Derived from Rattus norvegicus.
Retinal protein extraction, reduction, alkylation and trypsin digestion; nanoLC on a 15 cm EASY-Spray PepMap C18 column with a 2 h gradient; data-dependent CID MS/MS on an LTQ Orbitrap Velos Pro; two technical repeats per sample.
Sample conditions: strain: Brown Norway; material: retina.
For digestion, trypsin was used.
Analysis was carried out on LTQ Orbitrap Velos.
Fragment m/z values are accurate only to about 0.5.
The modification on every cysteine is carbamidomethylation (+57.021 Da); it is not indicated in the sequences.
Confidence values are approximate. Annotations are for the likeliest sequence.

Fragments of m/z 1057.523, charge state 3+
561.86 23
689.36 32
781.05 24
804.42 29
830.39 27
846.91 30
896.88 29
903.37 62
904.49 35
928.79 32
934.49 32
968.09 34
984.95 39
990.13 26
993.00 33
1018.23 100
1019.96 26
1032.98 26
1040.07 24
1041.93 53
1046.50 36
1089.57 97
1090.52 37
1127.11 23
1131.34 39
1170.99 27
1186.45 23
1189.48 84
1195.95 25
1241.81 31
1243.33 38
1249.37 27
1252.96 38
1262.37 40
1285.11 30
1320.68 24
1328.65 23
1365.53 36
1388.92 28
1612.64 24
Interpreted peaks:
| m/z | ion |
|---|---|
| 689.36 | y7 |
| 804.42 | y8 |
| 903.37 | y9 or b15++ |
| 984.95 | b16++ |
| 990.13 | y17++ |
| 1032.98 | b17-NH3++ or b17-H2O++ |
| 1041.93 | b17++ |
| 1046.50 | b9-NH3 |
| 1089.57 | y10 |
| 1090.52 | y10 isotope |
| 1195.95 | y21++ |
| 1241.81 | b20++ |
| 1320.68 | b11 or b22++ |
Candidate: QMYMNLPQGEKIQLMYIWVDGTGEGLR - 90%
PTMs: none | Formula: C141H220N36O41S3 | Calculated mass: 3169.5399 Da | Explained intensity: 36% | Order not fixed by the main ion series: Q1-L6, P7-E10, K11-Y16, W18-V19, G21-R27